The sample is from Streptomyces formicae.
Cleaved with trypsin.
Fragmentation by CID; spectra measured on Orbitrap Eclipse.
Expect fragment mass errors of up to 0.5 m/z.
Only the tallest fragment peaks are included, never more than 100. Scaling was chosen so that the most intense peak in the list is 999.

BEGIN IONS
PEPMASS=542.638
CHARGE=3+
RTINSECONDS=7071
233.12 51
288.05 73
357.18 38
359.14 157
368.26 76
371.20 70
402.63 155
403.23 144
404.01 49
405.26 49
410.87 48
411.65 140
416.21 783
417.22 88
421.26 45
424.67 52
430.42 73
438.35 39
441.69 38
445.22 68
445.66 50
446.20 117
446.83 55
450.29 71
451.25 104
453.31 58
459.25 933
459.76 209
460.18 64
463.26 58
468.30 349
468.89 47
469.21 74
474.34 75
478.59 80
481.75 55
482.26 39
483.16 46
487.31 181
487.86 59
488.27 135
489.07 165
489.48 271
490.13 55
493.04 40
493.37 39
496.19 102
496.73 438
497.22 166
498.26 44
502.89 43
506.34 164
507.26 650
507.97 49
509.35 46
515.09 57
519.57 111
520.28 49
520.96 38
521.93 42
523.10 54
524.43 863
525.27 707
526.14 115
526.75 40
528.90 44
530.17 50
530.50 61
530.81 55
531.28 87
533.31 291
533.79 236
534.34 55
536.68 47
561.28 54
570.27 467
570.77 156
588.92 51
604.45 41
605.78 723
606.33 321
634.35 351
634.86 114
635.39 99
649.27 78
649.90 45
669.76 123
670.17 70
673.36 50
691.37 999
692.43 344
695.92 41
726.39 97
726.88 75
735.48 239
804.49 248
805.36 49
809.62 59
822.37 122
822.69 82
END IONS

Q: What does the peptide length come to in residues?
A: 13 residues.

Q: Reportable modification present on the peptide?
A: Yes (a TMTpro tag on the N-terminus).

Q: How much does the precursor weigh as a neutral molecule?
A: The value is 1624.892 Da, the product of (m/z − 1.00728) and 3.

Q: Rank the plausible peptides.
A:
  [+304.2071]-ELGMSLGFAGALR	secure, 99%

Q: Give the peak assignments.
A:
359.14 y(3)
403.23 y(8)^2+
416.21 y(4)
417.22 y(4) M+1
446.20 y(9)^2+
459.25 b(6)-H2O^2+
468.30 b(6)^2+
487.31 y(5)
496.73 b(7)^2+
570.27 b(8)^2+
604.45 b(3)
605.78 b(9)^2+
634.35 y(6) or b(10)^2+
669.76 b(11)^2+
691.37 y(7)
692.43 y(7) M+1
726.39 b(12)^2+
735.48 b(4)
804.49 y(8)
805.36 y(8) M+1
822.37 b(5)